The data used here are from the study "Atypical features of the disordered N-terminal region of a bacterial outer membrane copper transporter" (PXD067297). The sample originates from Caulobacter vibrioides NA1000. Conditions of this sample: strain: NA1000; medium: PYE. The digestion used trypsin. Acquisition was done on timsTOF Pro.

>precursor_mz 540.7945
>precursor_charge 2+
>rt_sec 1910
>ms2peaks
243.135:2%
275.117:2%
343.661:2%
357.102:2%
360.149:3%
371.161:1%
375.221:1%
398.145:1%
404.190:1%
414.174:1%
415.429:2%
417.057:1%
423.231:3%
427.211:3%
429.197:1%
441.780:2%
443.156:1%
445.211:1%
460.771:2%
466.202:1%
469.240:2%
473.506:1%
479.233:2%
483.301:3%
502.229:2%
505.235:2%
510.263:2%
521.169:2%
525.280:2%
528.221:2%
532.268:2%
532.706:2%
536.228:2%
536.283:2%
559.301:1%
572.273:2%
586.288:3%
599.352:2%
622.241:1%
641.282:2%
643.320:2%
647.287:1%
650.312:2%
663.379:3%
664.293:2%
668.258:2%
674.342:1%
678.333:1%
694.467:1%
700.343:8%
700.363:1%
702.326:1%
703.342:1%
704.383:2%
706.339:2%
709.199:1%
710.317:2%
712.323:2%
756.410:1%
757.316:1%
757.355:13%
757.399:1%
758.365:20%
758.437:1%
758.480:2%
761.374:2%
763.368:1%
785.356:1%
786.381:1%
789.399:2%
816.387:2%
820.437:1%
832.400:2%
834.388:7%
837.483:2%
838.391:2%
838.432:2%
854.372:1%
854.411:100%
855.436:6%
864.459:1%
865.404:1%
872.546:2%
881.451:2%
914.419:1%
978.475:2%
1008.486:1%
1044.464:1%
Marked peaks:
423.231: y3 +FTR
586.288: y4 +Y
643.320: y5 +G
700.343: y6 +G
757.355: y7 +G
854.411: y8 +P
532.268: prec-NH3++
Candidate: LIPGGGYFTR
Confidence: 0.99
Modified residues: none; Chemical formula: C51H77N13O13; Monoisotopic mass: 1079.5764 Da; Error: -1.8 ppm; Intensity explained: 44%; Backbone bonds with an ion: 6 of 9; Protein: Methyltransferase (CCNA_01415, A0A0H3C813); Position in protein: 82-91; Precursor neutral mass: 1079.574 Da; Order not fixed by the main ion series: F8-R10